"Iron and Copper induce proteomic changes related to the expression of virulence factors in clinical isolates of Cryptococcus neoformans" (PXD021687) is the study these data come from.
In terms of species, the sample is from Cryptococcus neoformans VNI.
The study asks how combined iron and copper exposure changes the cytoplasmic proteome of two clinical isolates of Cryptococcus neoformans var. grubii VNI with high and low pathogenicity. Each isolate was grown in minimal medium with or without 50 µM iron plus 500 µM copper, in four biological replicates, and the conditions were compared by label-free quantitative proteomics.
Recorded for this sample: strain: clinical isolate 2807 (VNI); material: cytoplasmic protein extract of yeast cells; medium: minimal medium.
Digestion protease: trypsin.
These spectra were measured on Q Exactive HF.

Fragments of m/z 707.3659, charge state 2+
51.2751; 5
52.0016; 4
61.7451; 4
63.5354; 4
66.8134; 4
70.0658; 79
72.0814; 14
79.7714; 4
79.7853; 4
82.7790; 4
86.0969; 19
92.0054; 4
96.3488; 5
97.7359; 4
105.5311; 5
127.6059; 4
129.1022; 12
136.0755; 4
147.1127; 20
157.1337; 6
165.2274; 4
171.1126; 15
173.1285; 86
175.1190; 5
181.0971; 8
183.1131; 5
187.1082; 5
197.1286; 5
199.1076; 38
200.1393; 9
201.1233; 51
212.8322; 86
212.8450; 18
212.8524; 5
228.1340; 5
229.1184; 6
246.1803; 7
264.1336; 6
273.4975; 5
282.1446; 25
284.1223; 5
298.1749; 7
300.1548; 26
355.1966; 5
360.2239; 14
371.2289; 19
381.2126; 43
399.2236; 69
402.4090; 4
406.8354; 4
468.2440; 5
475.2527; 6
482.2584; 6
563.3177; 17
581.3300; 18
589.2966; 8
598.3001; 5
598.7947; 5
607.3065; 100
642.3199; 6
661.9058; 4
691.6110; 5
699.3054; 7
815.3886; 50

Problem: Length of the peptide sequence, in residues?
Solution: The peptide has 13 residues.

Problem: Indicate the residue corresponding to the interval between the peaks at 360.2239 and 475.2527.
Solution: The separation is 115.0288, consistent with aspartate (D) at residue mass 115.0269.

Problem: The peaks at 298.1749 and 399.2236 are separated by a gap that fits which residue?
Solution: The difference is 101.0487, which corresponds to threonine (T), residue mass 101.0477.

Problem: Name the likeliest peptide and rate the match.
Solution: SIPTTVPNEDNVK
Match probability: 0.99

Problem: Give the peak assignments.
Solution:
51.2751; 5 ?
52.0016; 4 ?
61.7451; 4 ?
63.5354; 4 ?
66.8134; 4 ?
70.0658; 79 P immonium
72.0814; 14 V immonium
79.7714; 4 ?
79.7853; 4 ?
82.7790; 4 ?
86.0969; 19 L/I immonium
92.0054; 4 ?
96.3488; 5 ?
97.7359; 4 ?
105.5311; 5 ?
127.6059; 4 ?
129.1022; 12 y1-H2O
136.0755; 4 ?
147.1127; 20 y1
157.1337; 6 ?
165.2274; 4 ?
171.1126; 15 int(PT-CO)
173.1285; 86 a2
175.1190; 5 ?
181.0971; 8 int(PT-H2O)
183.1131; 5 b2-H2O
187.1082; 5 ?
197.1286; 5 int(VP)
199.1076; 38 int(PT)
200.1393; 9 ?
201.1233; 51 b2
212.8322; 86 ?
212.8450; 18 ?
212.8524; 5 ?
228.1340; 5 ?
229.1184; 6 ?
246.1803; 7 y2
264.1336; 6 ?
273.4975; 5 ?
282.1446; 25 int(PTT-H2O)
284.1223; 5 ?
298.1749; 7 b3
300.1548; 26 int(PTT)
355.1966; 5 ?
360.2239; 14 y3
371.2289; 19 a4
381.2126; 43 b4-H2O
399.2236; 69 b4
402.4090; 4 ?
406.8354; 4 ?
468.2440; 5 ?
475.2527; 6 y4
482.2584; 6 b5-H2O
563.3177; 17 ?
581.3300; 18 b6-H2O
589.2966; 8 ?
598.3001; 5 y11-H2O^2
598.7947; 5 y11-NH3^2
607.3065; 100 y11^2
642.3199; 6 ?
661.9058; 4 ?
691.6110; 5 ?
699.3054; 7 ?
815.3886; 50 y7

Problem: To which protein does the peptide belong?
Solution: Xenobiotic reductase (CNAG_01112, J9VR03), residues 34 to 46.